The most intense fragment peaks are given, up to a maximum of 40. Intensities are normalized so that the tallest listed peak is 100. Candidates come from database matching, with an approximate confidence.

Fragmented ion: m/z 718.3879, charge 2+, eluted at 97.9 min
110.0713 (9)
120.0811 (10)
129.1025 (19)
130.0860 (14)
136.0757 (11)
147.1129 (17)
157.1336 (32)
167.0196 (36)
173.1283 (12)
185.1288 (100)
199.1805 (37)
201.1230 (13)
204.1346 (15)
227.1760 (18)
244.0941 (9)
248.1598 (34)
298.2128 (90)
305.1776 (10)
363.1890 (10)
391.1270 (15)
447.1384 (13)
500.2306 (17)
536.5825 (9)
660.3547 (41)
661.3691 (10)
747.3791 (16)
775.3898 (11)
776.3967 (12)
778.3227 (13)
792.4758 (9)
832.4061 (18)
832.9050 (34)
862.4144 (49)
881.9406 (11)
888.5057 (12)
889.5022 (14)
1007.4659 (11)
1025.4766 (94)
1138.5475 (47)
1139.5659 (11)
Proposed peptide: IAIIYDSPVTN[Deamidated]TK, confident, 99%
Mods: deamidation on N11
Molecular formula: C65H106N14O22
Precursor error: +0.4 ppm
Cleavages seen: 9 of 12
Order not shown by the fragments: I1-A2, P8-T10
Assigned peaks:
| m/z | ion |
|---|---|
| 147.1129 | y1+ |
| 248.1598 | y2+ |
| 363.1890 | y3+ |
| 660.3547 | y6+ |
| 747.3791 | y7+ |
| 862.4144 | y8+ |
| 1025.4766 | y9+ |
| 1138.5475 | y10+ |
| 185.1288 | b2+ |
| 298.2128 | b3+ |
| 129.1025 | y1-H2O+ |
| 130.0860 | y1-NH3+ |
| 1007.4659 | y9-H2O+ |
| 157.1336 | a2+ |
| 173.1283 | internal VT-CO |
| 199.1805 | internal II-CO |
| 201.1230 | internal VT |
| 227.1760 | internal II |
| 136.0757 | imm(Y) |

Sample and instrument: Sample: Homo sapiens. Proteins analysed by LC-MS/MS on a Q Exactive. The sample: method: Q Exactive, LC-MS/MS. The proteins underwent trypsin digestion. Acquired with HCD fragmentation.